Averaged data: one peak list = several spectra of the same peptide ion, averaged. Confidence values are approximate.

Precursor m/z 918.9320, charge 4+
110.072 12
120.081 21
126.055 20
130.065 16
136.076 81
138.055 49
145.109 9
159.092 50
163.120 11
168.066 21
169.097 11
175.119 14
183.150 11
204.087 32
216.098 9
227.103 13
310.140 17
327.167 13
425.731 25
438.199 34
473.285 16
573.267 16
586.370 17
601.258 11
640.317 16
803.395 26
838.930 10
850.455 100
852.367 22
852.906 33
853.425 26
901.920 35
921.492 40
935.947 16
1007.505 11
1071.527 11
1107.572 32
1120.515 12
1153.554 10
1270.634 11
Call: [+144.1021]-RLRS[+79.9663]YEDMIGEEVPPDQYYWAPLAQHER [0.90]
Modified residues: an iTRAQ 4-plex tag on the N-terminus and phosphorylation on S4
Chemical formula: C158[13C]3H239N43[15N]O51PS
Calculated monoisotopic mass: 3671.6990 Da
Matched intensity: 61%
From protein: Catenin delta-1 (Ctnnd1, P30999)
Position in protein: 317-344
Taxon: Mus musculus
Residues whose order the peaks leave open: R1-V13, P14-Q17, P22-L23, A24-E27
Annotation:
- y1, 175.119
- y5, 640.317
- y7, 850.455
- y7^2+, 425.731
- y8, 921.492
- y9, 1107.572
- y10, 1270.634
- y15^2+, 935.947
- b13^2+, 901.920
- b17^2+, 1120.515
- b12-H3PO4^2+, 803.395
- b16-H3PO4^2+, 1007.505
- b17-H3PO4^2+, 1071.527
- int AP, 169.097
- int PPD, 310.140
- int PPDQ, 438.199
- int PPDQY, 601.258
- immonium H, 110.072
- immonium Y, 136.076
- immonium W, 159.092
- cleaved tag, 145.109

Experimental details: Source organism: Mus musculus. Precursors were fragmented using HCD.